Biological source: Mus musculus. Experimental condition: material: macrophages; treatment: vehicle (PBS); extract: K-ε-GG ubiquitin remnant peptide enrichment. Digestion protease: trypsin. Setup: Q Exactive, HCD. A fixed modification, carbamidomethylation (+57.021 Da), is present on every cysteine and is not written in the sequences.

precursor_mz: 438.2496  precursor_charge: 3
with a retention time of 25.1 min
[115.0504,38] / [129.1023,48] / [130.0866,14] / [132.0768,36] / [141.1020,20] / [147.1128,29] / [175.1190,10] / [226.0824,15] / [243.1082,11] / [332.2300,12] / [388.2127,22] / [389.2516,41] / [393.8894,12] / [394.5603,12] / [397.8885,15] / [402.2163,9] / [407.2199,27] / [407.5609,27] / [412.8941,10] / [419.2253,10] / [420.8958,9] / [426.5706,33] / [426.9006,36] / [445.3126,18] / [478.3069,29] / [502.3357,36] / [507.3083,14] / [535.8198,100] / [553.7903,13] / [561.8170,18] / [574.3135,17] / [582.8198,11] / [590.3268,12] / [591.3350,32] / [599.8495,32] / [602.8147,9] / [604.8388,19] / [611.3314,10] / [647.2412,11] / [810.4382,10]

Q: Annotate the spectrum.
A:
147.1128,y1 +K
389.2516,y2 +K[GG]
502.3357,y3 +L
478.3069,y7^2
535.8198,y8^2 +D
599.8495,y9^2 +Q
243.1082,b2 +NQ
129.1023,y1-H2O
130.0866,y1-NH3
591.3350,y9-NH3^2
226.0824,b2-NH3

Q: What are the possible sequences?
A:
1. NQDRPSLLK[GG]K 0.99

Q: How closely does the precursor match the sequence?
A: m/z (calc) = 438.2492; error = +0.8 ppm.

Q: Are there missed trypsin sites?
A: Count: 0.

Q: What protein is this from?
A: Ceramide synthase 2 (Cers2, Q924Z4), residues 123 to 132.